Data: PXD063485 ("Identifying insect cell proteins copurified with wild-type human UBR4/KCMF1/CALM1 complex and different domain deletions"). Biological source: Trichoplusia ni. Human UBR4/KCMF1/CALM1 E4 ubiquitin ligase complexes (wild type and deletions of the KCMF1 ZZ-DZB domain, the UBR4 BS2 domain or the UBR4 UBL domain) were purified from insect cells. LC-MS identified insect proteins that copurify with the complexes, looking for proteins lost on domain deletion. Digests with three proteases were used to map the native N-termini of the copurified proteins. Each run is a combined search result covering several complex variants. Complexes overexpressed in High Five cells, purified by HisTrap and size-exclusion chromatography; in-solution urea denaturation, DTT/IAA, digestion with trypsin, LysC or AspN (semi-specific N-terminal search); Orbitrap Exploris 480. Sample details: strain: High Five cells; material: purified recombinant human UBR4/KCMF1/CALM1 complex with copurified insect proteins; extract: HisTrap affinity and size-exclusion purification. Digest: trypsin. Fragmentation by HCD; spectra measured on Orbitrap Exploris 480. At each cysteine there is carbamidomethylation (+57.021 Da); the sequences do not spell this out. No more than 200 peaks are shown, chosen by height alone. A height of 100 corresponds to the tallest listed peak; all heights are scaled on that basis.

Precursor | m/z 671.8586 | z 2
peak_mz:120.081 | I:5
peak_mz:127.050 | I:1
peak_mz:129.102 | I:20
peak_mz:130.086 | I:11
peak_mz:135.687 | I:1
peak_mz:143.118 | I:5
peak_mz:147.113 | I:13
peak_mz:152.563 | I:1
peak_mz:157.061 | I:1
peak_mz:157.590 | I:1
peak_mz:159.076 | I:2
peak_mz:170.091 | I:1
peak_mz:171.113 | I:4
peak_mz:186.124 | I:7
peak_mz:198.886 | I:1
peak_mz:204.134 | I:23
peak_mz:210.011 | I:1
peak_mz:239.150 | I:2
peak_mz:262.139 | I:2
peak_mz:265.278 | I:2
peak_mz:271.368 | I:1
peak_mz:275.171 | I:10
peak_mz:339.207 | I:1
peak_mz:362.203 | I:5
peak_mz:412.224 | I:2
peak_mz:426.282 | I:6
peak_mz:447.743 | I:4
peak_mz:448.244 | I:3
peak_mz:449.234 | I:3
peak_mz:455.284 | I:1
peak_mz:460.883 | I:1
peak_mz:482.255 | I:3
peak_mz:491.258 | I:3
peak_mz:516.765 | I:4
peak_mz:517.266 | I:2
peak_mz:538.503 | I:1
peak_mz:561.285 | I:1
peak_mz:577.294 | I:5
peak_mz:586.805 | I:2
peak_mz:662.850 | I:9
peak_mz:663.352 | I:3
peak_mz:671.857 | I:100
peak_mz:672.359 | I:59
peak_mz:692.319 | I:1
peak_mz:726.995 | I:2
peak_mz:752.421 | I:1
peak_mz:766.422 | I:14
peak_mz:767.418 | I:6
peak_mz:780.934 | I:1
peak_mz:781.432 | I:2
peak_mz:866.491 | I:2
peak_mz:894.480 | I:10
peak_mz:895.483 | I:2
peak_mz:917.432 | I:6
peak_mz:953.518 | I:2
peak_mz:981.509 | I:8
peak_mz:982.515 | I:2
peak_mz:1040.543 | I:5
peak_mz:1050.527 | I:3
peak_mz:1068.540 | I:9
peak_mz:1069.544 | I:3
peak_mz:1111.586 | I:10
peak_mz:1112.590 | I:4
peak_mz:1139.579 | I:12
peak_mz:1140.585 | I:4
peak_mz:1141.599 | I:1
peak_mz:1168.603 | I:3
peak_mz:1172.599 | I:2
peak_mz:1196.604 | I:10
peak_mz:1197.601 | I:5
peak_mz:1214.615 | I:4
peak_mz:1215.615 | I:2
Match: AVVRPQDGASSAGK
Reliability: 99%
PTMs: none
Chemical formula: C55H95N19O20
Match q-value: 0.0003
Source protein: Ataxin-2-like protein (LOC113495904, A0A7E5VQT9)
Position in protein: 252-265
Taxon: Trichoplusia ni
Neutral mass: 1341.703 Da
Cleavage: one end was not made by the enzyme
Peaks accounted for: 147.113 (y1), 204.134 (y2), 275.171 (y3), 362.203 (y4), 449.234 (y5), 577.294 (y7), 692.319 (y8), 917.432 (y10), 1172.599 (y12), 586.805 (y12^2), 171.113 (b2), 426.282 (b4), 766.422 (b7), 412.224 (b8^2), 894.480 (b9), 447.743 (b9^2), 981.509 (b10), 491.258 (b10^2), 1068.540 (b11), 1139.579 (b12), 1196.604 (b13), 129.102 (y1-H2O), 130.086 (y1-NH3), 186.124 (y2-H2O), 482.255 (b10-H2O^2), 1050.527 (b11-H2O), 561.285 (b12-H2O^2), 143.118 (a2), 953.518 (a10), 1040.543 (a11), 1111.586 (a12), 1168.603 (a13), 662.850 (precursor-H2O^2), 671.857 (precursor^2), 159.076 (int. AS), 448.244 (b9^2+i), 663.352 (precursor-H2O^2+i), 672.359 (precursor^2+i), 767.418 (b7+i), 895.483 (b9+i), 982.515 (b10+i), 1069.544 (b11+i), 1112.590 (a12+i), 1140.585 (b12+i), 1197.601 (b13+i)